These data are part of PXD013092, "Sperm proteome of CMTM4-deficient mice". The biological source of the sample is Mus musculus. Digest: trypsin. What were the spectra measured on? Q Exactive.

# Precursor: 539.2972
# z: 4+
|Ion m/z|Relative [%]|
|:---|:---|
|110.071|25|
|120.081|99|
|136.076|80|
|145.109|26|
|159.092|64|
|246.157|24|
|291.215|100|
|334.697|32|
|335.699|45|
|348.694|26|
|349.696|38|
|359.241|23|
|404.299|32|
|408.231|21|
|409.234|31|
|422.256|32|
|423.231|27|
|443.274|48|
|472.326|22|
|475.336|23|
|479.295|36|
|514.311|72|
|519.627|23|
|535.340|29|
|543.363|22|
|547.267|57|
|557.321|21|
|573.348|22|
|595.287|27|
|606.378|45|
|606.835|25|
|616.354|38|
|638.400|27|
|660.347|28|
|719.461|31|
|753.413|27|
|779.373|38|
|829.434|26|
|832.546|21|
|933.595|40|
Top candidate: (+144.10)-VAQAWELAQFIHHTSK(+144.10) (confidence 0.99)
PTMs: an iTRAQ 4-plex tag on the N-terminus and an iTRAQ 4-plex tag on K16; Formula: C94[13C]6H152N26[15N]2O25; Monoisotopic mass: 2153.1625 Da; Explained intensity: 40%; Bonds covered: 8 of 15; Species: Mus musculus; Measured neutral mass: 2153.160 Da; Order not shown by the fragments: V1-Q3, W5-E6, A8-I11, T14-S15
Matched peaks:
| m/z | ion |
|---|---|
| 110.07 | immonium H |
| 120.08 | immonium F |
| 145.11 | whole tag |
| 159.09 | immonium W |
| 291.22 | y1 |
| 443.27 | b3 |
| 479.30 | y3 |
| 514.31 | b4 |
| 606.84 | y9²⁺ |
| 616.35 | y4 |
| 753.41 | y5 |
| 829.43 | b6 |